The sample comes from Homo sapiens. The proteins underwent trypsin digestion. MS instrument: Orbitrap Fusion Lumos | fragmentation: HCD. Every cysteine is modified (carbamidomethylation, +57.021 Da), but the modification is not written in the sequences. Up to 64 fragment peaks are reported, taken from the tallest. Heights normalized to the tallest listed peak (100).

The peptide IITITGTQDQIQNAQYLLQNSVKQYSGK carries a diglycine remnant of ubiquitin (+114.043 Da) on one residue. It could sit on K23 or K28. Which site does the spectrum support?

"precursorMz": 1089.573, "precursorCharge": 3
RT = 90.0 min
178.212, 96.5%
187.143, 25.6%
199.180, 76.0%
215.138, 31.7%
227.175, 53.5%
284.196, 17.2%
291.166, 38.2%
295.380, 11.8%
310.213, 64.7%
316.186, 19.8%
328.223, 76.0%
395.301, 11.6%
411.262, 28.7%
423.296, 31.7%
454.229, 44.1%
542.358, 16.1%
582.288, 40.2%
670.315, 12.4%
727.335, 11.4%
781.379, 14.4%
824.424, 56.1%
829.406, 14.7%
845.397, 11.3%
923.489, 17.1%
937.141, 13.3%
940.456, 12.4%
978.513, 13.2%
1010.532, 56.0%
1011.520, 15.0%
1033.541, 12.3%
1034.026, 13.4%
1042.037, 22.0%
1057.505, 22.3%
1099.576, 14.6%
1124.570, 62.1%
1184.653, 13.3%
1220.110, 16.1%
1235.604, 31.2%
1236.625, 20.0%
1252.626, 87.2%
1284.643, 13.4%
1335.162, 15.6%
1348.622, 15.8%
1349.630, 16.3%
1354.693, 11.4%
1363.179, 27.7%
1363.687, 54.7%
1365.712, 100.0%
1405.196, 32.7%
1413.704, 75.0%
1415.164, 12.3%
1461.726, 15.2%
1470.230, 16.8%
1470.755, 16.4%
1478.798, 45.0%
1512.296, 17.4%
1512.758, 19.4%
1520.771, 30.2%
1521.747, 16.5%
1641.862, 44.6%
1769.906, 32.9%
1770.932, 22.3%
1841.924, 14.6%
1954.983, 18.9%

Localization to K23 is in line with y3 at 291.166, y4 at 454.229 and y5 at 582.288; localization to K28 is not. site: K23 | peptide: IITITGTQDQIQNAQYLLQNSVK(+114.04)QYSGK.

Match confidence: 99%
Interpreted peaks:
| m/z | ion |
|---|---|
| 187.143 | int IT-CO |
| 199.180 | a2 |
| 215.138 | int IT |
| 227.175 | b2 |
| 291.166 | y3 |
| 310.213 | b3-H2O |
| 316.186 | int TIT |
| 328.223 | b3 |
| 423.296 | b4-H2O |
| 454.229 | y4 |
| 542.358 | b5 |
| 582.288 | y5 |
| 824.424 | y6 |
| 923.489 | y7 |
| 1010.532 | y8 |
| 1042.037 | y17++ |
| 1124.570 | y9 |
| 1184.653 | b11 |
| 1220.110 | y20++ |
| 1235.604 | y10-NH3 |
| 1252.626 | y10 |
| 1363.179 | y23++ |
| 1363.687 | y23++ M+1 |
| 1365.712 | y11 |
| 1405.196 | y24-NH3++ |
| 1413.704 | y24++ |
| 1461.726 | y25-NH3++ |
| 1478.798 | y12 |
| 1520.771 | y26++ |
| 1641.862 | y13 |
| 1769.906 | y14 |
| 1954.983 | y16 |